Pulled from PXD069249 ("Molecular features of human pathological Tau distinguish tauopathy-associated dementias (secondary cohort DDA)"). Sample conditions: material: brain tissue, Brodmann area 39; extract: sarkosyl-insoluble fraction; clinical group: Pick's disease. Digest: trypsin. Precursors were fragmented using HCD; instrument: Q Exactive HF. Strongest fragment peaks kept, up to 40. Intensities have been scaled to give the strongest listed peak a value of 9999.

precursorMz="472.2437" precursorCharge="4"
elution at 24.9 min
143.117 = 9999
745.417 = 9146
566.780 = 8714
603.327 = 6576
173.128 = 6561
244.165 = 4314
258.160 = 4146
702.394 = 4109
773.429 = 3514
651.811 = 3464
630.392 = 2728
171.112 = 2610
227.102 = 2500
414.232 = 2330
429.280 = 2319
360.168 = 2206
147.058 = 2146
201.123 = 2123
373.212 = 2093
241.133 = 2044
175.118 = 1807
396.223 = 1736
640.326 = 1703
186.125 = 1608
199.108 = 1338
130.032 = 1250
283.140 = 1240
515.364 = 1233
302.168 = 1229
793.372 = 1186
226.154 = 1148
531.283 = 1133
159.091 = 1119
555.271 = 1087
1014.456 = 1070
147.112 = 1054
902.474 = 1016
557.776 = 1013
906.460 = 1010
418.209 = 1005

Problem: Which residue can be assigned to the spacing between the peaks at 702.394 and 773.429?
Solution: Gap of 71.035 observed, consistent with residue mass 71.037 for alanine (A).

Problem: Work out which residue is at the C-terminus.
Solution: Lysine (K)

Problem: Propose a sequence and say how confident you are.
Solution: AVGDKLPEC(pam)EAVC(pam)GKPK
Reliability: 99%

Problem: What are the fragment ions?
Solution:
m/z 143.117: a2
m/z 147.112: y1
m/z 171.112: b2
m/z 226.154: y2-H2O
m/z 244.165: y2
m/z 302.168: y5++
m/z 360.168: int. C(pam)GK
m/z 414.232: int. GDKL
m/z 429.280: y4
m/z 603.327: y5
m/z 651.811: y11++
m/z 702.394: y6
m/z 773.429: y7
m/z 902.474: y8